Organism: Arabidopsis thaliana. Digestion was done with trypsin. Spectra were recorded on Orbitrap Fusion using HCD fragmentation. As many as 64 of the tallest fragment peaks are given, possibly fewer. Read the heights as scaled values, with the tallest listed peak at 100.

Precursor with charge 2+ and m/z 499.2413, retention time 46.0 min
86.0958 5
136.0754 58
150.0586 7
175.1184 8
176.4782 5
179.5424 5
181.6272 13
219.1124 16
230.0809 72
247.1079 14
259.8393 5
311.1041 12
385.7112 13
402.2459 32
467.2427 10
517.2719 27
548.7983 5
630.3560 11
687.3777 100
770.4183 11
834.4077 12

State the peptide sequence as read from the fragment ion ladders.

With a charge of 2+, the precursor at m/z 499.2413 amounts to 996.468 Da as a neutral molecule.

y series, read from the C-terminus, starting from water plus a proton (19.018):
y1 175.1184: +156.1006 = R
y(n) 402.2459: +227.1275 = a gap, perhaps A + R, or L/I + N, or Q + V
y(n) 517.2719: +115.0260 = D
y(n) 630.3560: +113.0841 = L/I
y(n) 687.3777: +57.0217 = G
y(n) 834.4077: +147.0300 = M(+15.99)
Gap from the last y ion to MH+: 163.07 = Y

Partial sequence: YM[+15.9949]GLD<gap 227.1275>R. L stands for leucine or isoleucine, which have the same mass.

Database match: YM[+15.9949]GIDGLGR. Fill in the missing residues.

- GLG: calculated 227.127, observed 227.1275
Whole peptide: calculated 996.470 Da, measured 996.468.

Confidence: 99%
Ion assignments: 86.0958 immonium L/I, 136.0754 immonium Y, 175.1184 y(1)+, 247.1079 b(2)-CH4SO+, 311.1041 b(2)+, 402.2459 y(4)+, 467.2427 precursor-CH4SO++, 517.2719 y(5)+, 630.3560 y(6)+, 687.3777 y(7)+, 770.4183 y(8)-CH4SO+, 834.4077 y(8)+